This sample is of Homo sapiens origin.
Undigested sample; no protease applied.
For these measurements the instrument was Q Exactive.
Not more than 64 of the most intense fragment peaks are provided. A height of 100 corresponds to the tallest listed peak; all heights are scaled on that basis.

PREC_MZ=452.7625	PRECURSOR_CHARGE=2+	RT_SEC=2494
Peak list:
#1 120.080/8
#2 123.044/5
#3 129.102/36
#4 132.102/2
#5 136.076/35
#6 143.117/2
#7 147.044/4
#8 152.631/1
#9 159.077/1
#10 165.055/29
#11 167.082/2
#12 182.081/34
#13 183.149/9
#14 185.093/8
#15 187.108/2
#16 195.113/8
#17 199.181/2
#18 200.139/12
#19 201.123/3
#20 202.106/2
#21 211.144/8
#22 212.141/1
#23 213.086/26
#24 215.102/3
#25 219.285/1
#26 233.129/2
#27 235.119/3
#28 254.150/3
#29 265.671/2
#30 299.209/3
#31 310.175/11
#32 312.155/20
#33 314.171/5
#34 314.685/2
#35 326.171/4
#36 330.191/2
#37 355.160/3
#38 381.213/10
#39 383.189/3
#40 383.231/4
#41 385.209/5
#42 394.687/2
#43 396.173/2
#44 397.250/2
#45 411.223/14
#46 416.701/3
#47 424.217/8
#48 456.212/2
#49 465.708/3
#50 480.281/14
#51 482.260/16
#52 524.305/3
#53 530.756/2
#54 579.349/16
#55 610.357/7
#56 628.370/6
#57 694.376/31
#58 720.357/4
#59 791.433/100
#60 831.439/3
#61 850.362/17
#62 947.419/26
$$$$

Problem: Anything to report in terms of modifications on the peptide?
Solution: The answer is no.

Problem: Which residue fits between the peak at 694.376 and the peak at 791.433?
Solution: Observed 97.057, residue mass 97.053, matched to proline (P).

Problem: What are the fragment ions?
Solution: 791.433 y7, 136.076 imm(Y), 182.081 y1, 694.376 y6, 213.086 int PD, 312.155 int PDV, 482.260 int PDVVA, 579.349 y5, 411.223 int PDVV, 480.281 y4, 200.139 int AK, 310.175 y2, 381.213 y3, 183.149 a2, 211.144 b2, 185.093 int PD-CO, 610.357 int PDVVAK, 314.171 int DVV, 385.209 int DVVA, 326.171 b3, 215.102 int DV, 299.209 int VAK, 524.305 b5, 187.108 int DV-CO

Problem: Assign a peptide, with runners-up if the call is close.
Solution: LPDVVAKY - 0.99

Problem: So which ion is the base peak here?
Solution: That's y7 at m/z 791.433, in other words the last 7 residues (PDVVAKY), charge 1+.

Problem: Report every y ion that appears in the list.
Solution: y1, y2, y3, y4, y5, y6 and y7.